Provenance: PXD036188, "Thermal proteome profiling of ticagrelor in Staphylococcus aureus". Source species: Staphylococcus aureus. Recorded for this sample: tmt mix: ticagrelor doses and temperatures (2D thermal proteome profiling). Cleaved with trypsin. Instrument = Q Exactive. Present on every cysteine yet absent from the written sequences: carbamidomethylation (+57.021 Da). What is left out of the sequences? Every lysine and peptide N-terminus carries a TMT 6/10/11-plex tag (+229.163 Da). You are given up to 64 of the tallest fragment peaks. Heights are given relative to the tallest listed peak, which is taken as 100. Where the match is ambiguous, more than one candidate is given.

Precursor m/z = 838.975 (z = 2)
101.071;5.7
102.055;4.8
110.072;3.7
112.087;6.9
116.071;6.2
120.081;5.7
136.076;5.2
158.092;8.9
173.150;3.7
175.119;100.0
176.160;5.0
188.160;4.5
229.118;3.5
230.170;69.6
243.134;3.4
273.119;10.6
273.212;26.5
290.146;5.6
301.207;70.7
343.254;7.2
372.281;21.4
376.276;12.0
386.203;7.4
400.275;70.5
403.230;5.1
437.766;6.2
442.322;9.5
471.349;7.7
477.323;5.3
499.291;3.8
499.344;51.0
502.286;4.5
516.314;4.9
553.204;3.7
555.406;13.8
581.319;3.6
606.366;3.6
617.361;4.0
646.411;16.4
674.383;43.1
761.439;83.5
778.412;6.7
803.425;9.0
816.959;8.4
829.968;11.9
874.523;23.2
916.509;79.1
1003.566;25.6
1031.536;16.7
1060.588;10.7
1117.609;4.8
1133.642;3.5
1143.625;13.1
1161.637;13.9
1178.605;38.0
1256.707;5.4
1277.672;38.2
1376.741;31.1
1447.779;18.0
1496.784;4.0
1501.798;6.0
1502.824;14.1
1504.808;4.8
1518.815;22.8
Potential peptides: {"AVVFDLEGTLLDR": "99%"}
PTMs: only the fixed ones
Formula: C73[13C]4H126N17[15N]O23
Theoretical neutral mass: 1675.9348 Da
Matched intensity: 84%
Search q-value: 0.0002
Precursor neutral mass: 1675.935 Da
Marked peaks:
y1+ +R 175.119
y2+ +D 290.146
y3+ +L 403.230
y4+ +L 516.314
y5+ +T 617.361
y6+ +G 674.383
y7+ +E 803.425
y8+ +L 916.509
y9+ +D 1031.536
y10+ +F 1178.605
y11+ +V 1277.672
y12+ +V 1376.741
b1+ +A 301.207
b2+ +V 400.275
b3+ +V 499.344
b4+ +F 646.411
b5+ +D 761.439
b6+ +L 874.523
b7+ +E 1003.566
b8+ +G 1060.588
b9+ +T 1161.637
b12+ +LLD 1502.824
y1-NH3+ 158.092
y2-NH3+ 273.119
y3-NH3+ 386.203
y4-NH3+ 499.291
b9-H2O+ 1143.625
b10-H2O+ 1256.707
a1+ 273.212
a2+ 372.281
a3+ 471.349
a9+ 1133.642
precursor-H2O++ 829.968
internal DL 229.118
internal LE 243.134
Imm-E 102.055
Imm-R-NH3 112.087
Imm-F 120.081
cleaved tag 230.170